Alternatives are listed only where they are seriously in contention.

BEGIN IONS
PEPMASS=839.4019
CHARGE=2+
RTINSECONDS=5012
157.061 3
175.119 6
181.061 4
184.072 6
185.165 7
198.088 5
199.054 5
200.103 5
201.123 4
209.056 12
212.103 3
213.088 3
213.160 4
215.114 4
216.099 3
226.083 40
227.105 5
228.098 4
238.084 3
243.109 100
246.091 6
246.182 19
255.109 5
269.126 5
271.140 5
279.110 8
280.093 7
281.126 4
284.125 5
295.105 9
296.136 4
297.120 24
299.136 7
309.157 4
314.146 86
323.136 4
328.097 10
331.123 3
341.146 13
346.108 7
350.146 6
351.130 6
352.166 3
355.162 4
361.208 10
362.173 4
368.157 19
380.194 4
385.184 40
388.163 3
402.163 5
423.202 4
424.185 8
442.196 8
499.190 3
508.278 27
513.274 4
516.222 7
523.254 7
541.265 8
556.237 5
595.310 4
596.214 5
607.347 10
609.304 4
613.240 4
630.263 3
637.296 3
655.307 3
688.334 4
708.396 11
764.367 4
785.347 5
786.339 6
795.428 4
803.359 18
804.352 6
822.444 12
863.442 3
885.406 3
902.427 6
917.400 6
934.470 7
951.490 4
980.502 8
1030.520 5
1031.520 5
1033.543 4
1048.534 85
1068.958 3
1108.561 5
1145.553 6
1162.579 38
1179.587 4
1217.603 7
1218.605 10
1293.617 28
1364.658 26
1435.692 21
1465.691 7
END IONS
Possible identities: {"NQAPM(ox)NPSNTVFDVK": "near certain, 99%"}
Theoretical neutral mass: 1676.7828 Da
Precursor mass error: +3.8 ppm
Bond coverage: 8 of 14
Order not fixed by the main ion series: N1-Q2, P4-S8, V14-K15
Assigned peaks:
* 243.11 = b2
* 314.15 = b3
* 226.08 = b2-NH3
* 508.28 = y4
* 1364.66 = y12
* 297.12 = b3-NH3
* 1435.69 = y13
* 246.18 = y2
* 822.44 = y7
* 708.40 = y6
* 361.21 = y3
* 607.35 = y5
* 299.14 = int. NPS
* 281.13 = int. NPS-H2O
* 296.14 = b3-H2O
* 215.11 = a2
* 362.17 = int. VFD

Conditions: Protein cleavage by trypsin. The instrument used was Q Exactive.